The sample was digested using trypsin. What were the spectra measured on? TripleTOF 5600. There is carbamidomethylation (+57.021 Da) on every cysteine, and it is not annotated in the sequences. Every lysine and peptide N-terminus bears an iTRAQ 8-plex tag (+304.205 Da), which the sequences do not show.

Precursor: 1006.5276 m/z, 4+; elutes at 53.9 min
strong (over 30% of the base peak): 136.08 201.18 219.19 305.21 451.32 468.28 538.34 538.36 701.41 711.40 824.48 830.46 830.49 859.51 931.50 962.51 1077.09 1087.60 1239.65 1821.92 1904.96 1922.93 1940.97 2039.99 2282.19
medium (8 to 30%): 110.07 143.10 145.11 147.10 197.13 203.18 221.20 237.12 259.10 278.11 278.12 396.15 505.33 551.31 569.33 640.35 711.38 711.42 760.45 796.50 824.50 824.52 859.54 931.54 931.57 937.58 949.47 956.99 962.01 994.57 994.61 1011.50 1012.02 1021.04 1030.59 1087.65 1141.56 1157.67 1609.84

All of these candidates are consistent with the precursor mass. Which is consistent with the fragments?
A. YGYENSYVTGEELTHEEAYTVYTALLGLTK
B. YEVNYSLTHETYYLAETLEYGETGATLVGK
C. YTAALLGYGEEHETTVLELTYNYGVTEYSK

YTAALLGYGEEHETTVLELTYNYGVTEYSK (C). The b and y ions that match come to 3 for A, 2 for B and 19 for C.

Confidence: 0.99
Marked peaks: H immonium at 110.07; Y immonium at 136.08; int(EE) at 259.10; int(EEH) at 396.15; y1 at 451.32; b1 at 468.28; y2 at 538.36; b2-H2O at 551.31; b2 at 569.33; y3 at 701.41; b4 at 711.40; b5 at 824.48; y4 at 830.46; y5 at 931.50; b6 at 937.58; b7 at 994.57; b16-H2O^2 at 1011.50; y6 at 1030.59; y7 at 1087.60; b18^2 at 1141.56; b8 at 1157.67; b20-H2O^2 at 1239.65; b12 at 1609.84; b14-H2O at 1821.92; b15-H2O at 1922.93; b15 at 1940.97; b16 at 2039.99; b18 at 2282.19